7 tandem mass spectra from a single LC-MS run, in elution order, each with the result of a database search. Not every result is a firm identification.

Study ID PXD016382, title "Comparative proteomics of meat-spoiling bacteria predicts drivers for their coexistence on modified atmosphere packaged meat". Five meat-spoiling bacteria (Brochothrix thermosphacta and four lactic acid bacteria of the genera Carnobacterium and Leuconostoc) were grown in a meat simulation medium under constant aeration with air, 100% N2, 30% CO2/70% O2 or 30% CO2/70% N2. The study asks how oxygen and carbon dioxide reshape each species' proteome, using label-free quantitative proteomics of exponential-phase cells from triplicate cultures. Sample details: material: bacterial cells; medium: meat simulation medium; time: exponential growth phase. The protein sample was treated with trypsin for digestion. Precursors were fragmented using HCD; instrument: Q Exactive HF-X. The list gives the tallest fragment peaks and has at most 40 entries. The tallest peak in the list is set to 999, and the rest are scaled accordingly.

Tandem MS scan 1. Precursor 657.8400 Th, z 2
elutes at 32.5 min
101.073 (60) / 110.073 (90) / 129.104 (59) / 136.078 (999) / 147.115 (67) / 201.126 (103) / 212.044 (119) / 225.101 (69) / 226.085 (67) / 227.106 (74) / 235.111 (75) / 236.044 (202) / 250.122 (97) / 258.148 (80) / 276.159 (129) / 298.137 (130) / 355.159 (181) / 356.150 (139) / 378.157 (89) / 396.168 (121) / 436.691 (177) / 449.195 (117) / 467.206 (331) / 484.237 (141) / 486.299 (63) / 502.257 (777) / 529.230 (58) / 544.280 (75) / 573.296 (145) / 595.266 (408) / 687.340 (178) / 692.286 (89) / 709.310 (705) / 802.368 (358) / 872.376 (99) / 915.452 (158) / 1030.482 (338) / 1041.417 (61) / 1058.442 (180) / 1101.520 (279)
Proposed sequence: YAVDHALPDQGK at M+1 - 25%
Observed mass: 1313.665 Da (M+1 peak)
Explained peaks: immonium Y at 136.078, b4 at 449.195, immonium H at 110.073, y5 at 544.280, b2 at 235.111, y1 at 147.115

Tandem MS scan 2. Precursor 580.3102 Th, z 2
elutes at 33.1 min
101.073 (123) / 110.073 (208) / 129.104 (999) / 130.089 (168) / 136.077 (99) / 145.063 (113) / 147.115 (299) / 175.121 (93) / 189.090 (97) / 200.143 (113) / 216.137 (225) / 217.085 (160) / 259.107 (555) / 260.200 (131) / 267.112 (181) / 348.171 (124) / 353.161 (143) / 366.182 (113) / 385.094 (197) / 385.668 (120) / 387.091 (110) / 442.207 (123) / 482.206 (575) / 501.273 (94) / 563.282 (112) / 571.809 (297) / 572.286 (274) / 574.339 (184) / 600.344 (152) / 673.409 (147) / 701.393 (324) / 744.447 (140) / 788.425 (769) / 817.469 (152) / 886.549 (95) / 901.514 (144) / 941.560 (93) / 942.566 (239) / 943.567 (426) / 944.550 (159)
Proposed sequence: SGNLSTVN[Ammonia-loss]GTVK - 70%
Observed mass: 1158.606 Da
Explained peaks: y1-H2O at 129.104, y8 at 788.425, b3 at 259.107, y7 at 701.393, y1 at 147.115, y1-NH3 at 130.089, y6 at 600.344, y9 at 901.514, b2 at 145.063, y5 at 501.273

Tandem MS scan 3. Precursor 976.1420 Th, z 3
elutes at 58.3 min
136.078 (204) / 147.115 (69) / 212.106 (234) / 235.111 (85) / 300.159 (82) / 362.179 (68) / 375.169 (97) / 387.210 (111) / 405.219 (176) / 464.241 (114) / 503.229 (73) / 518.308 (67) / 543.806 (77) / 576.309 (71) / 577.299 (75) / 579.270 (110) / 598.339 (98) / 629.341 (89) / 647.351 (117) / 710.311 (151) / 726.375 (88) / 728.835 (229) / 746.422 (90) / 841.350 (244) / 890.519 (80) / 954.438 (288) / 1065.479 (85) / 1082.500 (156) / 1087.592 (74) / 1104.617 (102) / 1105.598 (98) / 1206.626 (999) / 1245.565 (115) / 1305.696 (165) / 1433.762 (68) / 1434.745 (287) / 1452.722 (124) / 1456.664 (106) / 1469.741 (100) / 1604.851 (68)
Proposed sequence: QADLLIHVVDYSDPNYQLMMDTTDK at M+1 - 90%
Monoisotopic mass: 2924.3572 Da
Explained intensity: 55%
Observed mass: 2925.404 Da (M+1 peak)
Explained peaks: y8 at 954.438, y7 at 841.350, int(PN) at 212.106, y12++ at 728.835, immonium Y at 136.078, int(YQL) at 405.219, y9 at 1082.500, y6 at 710.311, b13-NH3 at 1452.722, y10 at 1245.565, y4 at 464.241, y5 at 579.270, y12 at 1456.664, b10 at 1104.617, b13 at 1469.741, int(PNY) at 375.169, b13-H2O++ at 726.375, y9-NH3 at 1065.479, int(ADL) at 300.159, b8 at 890.519, b10-H2O++ at 543.806, b10-NH3 at 1087.592, int(PNYQ) at 503.229, y1 at 147.115

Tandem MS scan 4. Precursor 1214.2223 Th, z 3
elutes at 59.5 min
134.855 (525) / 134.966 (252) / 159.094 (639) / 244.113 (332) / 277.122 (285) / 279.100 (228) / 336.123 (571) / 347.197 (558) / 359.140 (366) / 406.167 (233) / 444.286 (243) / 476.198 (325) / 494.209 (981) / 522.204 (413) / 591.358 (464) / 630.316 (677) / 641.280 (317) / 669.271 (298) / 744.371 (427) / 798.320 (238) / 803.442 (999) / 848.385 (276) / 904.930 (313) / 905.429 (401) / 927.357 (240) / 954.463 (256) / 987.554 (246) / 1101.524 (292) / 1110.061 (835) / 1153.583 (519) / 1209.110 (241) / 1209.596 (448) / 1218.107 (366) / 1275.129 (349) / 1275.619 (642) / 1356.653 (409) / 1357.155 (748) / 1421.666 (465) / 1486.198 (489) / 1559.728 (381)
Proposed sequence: YDGWFEEYDQ[Deamidated]SPTLVIDIDNHDLENPADAEK at M+1 - 90%
Monoisotopic mass: 3638.5849 Da
Explained intensity: 77%
Observed mass: 3639.645 Da (M+1 peak)
Explained peaks: a4 at 494.209, y20++ at 1110.061, y24++ at 1357.155, y6 at 630.316, y23++ at 1275.619, immonium W at 159.094, b3 at 336.123, y3 at 347.197, y21++ at 1153.583, y26++ at 1486.198, y25++ at 1421.666, y22-NH3++ at 1209.596, y7 at 744.371, b4 at 522.204, y16++ iso1 at 905.429, y27++ at 1559.728, int(DGW) at 359.140, y22++ at 1218.107, int(GW) at 244.113, a5 at 641.280, y16++ at 904.930, b5 at 669.271, y10 at 1101.524, int(FE) at 277.122, y15++ at 848.385, y17++ at 954.463, b7 at 927.357, b6 at 798.320, int(FEE) at 406.167, b2 at 279.100

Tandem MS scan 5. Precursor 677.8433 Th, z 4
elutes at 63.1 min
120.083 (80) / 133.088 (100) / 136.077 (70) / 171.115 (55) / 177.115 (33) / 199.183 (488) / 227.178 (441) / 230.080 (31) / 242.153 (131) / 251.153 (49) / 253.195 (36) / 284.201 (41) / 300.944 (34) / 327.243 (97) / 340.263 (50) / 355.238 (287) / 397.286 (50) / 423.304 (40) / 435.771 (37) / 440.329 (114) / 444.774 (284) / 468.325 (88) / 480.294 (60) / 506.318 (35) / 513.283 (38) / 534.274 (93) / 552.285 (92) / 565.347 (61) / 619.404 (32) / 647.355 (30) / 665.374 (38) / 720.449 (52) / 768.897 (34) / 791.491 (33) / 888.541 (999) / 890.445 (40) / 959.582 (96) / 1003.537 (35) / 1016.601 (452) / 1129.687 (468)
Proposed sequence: HLEATINDEFYQELLDYVTHQK at M+2 - 90%
Monoisotopic mass: 2705.2973 Da
Explained intensity: 11%
Observed mass: 2707.344 Da (M+2 peak)
Explained peaks: b5-H2O at 534.274, b5 at 552.285, immonium F at 120.083, immonium Y at 136.077, b2 at 251.153, y7 at 890.445, b6 at 665.374, y4 at 513.283, y8 at 1003.537, y12++ at 768.897, b6-H2O at 647.355

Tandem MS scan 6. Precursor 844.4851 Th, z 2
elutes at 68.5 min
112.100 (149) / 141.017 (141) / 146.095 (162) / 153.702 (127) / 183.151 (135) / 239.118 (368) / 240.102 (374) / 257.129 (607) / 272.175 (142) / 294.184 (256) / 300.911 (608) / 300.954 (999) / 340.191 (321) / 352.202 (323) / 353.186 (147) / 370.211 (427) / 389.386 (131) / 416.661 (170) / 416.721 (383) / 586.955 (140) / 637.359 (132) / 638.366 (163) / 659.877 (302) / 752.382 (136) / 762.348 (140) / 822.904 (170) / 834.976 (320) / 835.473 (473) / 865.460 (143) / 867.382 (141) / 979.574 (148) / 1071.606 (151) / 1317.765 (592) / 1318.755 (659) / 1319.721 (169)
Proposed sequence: QQLPLELLDETIFK at M+1 - 90%
Monoisotopic mass: 1685.9240 Da
Explained intensity: 42%
Observed mass: 1686.956 Da (M+1 peak)
Explained peaks: b2 at 257.129, prec-NH3++ at 835.473, b3 at 370.211, b2-NH3 at 240.102, b2-H2O at 239.118, b3-H2O at 352.202, int(PLE) at 340.191, prec-H2O++ at 834.976, y2 at 294.184, y5 iso1 at 638.366, b3-NH3 at 353.186, y7 at 865.460, y6 at 752.382, y5 at 637.359

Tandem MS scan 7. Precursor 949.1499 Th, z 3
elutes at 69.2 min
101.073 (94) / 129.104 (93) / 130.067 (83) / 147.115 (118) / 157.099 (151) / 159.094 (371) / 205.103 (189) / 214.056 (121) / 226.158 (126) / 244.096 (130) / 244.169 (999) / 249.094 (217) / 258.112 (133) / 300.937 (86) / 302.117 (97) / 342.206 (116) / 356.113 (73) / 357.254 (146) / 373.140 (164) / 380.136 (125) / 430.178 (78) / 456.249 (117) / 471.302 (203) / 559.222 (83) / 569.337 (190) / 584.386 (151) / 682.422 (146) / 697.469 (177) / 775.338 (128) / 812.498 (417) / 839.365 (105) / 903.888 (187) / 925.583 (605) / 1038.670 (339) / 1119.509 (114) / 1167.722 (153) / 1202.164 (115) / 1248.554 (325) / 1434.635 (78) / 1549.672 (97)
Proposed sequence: TM[Oxidation]MFNIHDLEWDQEILDLLNIPK at M+1 - 95%
Monoisotopic mass: 2843.3874 Da
Explained intensity: 85%
Observed mass: 2844.428 Da (M+1 peak)
Explained peaks: y2 at 244.169, y8 at 925.583, y7 at 812.498, immonium W at 159.094, y9 at 1038.670, b10 at 1248.554, b2 at 249.094, y4 at 471.302, b14++ at 903.888, y6 at 697.469, int(DQE) at 373.140, y10 at 1167.722, y5 at 584.386, y3 at 357.254, int(QE) at 258.112, int(DQ) at 244.096, b12++ at 775.338, y2-H2O at 226.158, b3 at 380.136, y1 at 147.115, int(DLLN) at 456.249, int(ILD) at 342.206, b9 at 1119.509, b13++ at 839.365, int(WD) at 302.117, b12 at 1549.672, immonium Q at 101.073, y1-H2O at 129.104, int(EWDQ) at 559.222, b11 at 1434.635, int(WDQ) at 430.178